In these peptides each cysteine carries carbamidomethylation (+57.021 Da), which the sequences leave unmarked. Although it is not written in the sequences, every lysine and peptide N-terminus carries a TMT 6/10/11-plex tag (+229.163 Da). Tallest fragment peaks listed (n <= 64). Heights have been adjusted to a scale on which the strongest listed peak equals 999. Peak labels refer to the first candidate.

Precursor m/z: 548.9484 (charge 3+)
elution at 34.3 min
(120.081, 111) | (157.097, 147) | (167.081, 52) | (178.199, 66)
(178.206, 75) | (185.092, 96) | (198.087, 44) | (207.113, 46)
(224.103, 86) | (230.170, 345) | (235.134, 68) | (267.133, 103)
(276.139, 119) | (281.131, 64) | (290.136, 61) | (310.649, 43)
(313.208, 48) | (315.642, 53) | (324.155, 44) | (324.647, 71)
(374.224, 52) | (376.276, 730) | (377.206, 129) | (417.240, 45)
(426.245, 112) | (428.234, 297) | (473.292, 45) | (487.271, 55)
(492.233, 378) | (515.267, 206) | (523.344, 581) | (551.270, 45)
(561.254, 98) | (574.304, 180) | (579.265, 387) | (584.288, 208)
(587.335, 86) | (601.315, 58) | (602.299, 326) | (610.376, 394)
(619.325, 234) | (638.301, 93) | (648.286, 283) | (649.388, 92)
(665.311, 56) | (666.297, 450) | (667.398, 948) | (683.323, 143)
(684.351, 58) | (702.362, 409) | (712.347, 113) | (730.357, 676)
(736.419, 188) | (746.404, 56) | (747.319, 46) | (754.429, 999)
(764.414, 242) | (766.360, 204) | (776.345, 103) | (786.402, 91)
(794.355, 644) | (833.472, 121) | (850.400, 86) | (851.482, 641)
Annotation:
* 754.429 = y5
* 667.398 = y4
* 376.276 = y1
* 730.357 = b5-CH4SO
* 794.355 = b5
* 851.482 = y6
* 523.344 = y2
* 666.297 = b4
* 610.376 = y3
* 579.265 = b3
* 492.233 = b2
* 230.170 = tag ion
* 602.299 = b4-CH4SO
* 428.234 = b2-CH4SO
* 648.286 = b4-H2O
* 515.267 = b3-CH4SO
* 766.360 = a5
* 736.419 = y5-H2O
* 157.097 = int(PS-CO)
* 377.206 = b1
* 833.472 = y6-H2O
* 426.245 = y6^2+
* 120.081 = immonium F
* 776.345 = b5-H2O
* 561.254 = b3-H2O
* 185.092 = int(PS)
* 638.301 = a4
* 649.388 = y4-H2O
* 167.081 = int(PS-H2O)
* 417.240 = y6-H2O^2+
* 551.270 = a3
Assignment: M[+15.9949]DSSQPSGSFK (0.99)
Modified residues: oxidation on M1
Intensity explained: 76%
Cleavages seen: 10 of 10
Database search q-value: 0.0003

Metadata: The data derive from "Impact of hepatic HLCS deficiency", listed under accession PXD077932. Organism(s): Mus musculus. Sample conditions: run type: fraction series; material: liver; genotype: Hlcs floxed; time: 24 h fasted; tmt mix: eGFP-injected control and iCre-injected Hlcs liver knockout; fraction: 14. Peptides were generated by digestion with trypsin. MS2 spectra: HCD, acquired on Orbitrap Fusion Lumos.